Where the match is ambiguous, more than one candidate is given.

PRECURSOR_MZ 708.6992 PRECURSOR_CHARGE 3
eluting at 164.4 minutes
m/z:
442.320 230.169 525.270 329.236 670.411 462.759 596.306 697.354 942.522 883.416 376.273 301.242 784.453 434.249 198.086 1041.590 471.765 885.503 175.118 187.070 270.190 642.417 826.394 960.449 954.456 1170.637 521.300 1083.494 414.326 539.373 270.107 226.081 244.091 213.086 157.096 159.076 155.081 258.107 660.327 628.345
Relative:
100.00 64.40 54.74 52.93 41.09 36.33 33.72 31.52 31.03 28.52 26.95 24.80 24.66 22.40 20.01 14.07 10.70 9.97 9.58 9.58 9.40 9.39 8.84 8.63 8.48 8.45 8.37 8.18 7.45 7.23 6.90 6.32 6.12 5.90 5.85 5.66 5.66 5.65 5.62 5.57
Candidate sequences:
1. (tmt)-VLPMNTGVEAGETAC(mmts)K(tmt)	99%
Theoretical neutral mass: 2123.0831 Da; Intensity explained: 79%; Measured neutral mass: 2123.076 Da; Order not fixed by the main ion series: none
Fragment ions: internal-GV (157.096), internal-TG (159.076), internal-GE (187.070), cleaved tag (230.169), internal-EAG (258.107), a1 (301.242), b1 (329.236), y1 (376.273), a2 (414.326), b2 (442.320), y2 (525.270), b3 (539.373), y3 (596.306), a4 (642.417), b4 (670.411), y4 (697.354), b5 (784.453), y5 (826.394), y6 (883.416), b6 (885.503), b7 (942.522), y7 (954.456), b8 (1041.590), y8 (1083.494), b9 (1170.637)

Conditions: The study covers Mus musculus and Rattus norvegicus. Protease used: trypsin. MS/MS acquired on Q Exactive HF.